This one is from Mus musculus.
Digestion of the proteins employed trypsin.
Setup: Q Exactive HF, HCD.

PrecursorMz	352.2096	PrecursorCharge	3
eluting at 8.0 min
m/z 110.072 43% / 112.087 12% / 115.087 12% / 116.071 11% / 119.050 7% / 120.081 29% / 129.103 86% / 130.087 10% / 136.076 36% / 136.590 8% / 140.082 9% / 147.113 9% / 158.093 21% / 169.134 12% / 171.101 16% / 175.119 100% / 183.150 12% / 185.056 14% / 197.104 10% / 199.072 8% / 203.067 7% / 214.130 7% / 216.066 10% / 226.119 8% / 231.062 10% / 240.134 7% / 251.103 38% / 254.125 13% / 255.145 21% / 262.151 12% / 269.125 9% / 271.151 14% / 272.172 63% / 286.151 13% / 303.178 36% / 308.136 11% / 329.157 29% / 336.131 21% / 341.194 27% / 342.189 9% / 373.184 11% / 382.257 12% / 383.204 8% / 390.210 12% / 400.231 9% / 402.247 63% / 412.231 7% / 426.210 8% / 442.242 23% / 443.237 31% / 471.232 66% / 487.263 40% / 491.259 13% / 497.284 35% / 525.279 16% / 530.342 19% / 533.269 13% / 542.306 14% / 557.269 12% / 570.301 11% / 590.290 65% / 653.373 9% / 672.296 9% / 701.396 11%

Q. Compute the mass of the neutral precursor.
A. 1053.607 Da, from (m/z − 1.00728) × 3.

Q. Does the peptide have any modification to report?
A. Modifications to report: none.

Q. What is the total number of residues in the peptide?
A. The peptide is 9 residues long.

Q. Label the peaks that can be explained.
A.
175.119	y1
303.178	y2
402.247	y3
530.342	y4
329.157	b3
426.210	b4
525.279	b5
653.373	b6
158.093	y1-NH3
286.151	y2-NH3
497.284	a5
112.087	Imm-R-NH3

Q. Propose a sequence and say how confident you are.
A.
#1 DGRPVKVQR | 0.99
Likely also present: NRAEVSQPR, 3+, precursor 352.86. Ions: b2 271.151, y2 272.172, b3 342.189, y3 400.231, b4 471.232, y4 487.263, b5 570.301